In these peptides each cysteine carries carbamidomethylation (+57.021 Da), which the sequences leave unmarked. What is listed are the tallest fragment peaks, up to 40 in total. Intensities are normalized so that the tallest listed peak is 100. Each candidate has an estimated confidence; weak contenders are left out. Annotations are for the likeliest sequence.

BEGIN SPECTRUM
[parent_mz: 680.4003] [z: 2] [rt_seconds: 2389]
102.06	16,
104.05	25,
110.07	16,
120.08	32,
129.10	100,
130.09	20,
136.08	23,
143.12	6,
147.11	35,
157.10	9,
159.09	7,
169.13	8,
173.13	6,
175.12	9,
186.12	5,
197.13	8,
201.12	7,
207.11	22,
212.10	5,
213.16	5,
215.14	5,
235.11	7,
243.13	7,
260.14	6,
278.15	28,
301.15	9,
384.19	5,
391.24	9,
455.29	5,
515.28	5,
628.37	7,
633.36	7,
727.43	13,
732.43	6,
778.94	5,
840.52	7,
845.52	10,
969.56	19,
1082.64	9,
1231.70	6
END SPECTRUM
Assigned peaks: y1 +K = 147.11 | y2 +M = 278.15 | y3 +I = 391.24 | y5 +LE = 633.36 | y6 +V = 732.43 | y7 +L = 845.52 | y11 = 1231.70 | b2 +KG = 186.12 | b3 +D = 301.15 | b5 +TI = 515.28 | b6 +L = 628.37 | b7 +V = 727.43 | b8 +L = 840.52 | b9 +E = 969.56 | b10 +I = 1082.64 | y1-H2O = 129.10 | y1-NH3 = 130.09 | y2-H2O = 260.14 | b4-H2O = 384.19 | internal-TI-H2O = 197.13 | internal-LV = 213.16 | internal-TI = 215.14 | internal-LE = 243.13 | internal-LVLE = 455.29 | imm(E) = 102.06 | imm(M) = 104.05
Possible identities:
1. KGDTILVLEIMK	0.99
Modifications: none; Share of listed intensity explained: 70%; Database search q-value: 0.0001; Organism: Roseburia intestinalis; Precursor neutral mass: 1358.786 Da; Order taken from the database: T4-I5

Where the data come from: Sample species: Roseburia intestinalis L1-82. Mid-exponential cultures; bead-beating lysis, TCA precipitation, SDS-PAGE cut into five slices, in-gel tryptic digestion, C18 ZipTip desalting; nanoLC-MS/MS on Q Exactive; MaxQuant label-free quantification. Experimental condition: strain: L1-82; genome: PRJNA30005; medium: YCFA with 0.5% glucose; time: mid-exponential phase. enzyme=trypsin. Spectra were recorded on Q Exactive using HCD fragmentation.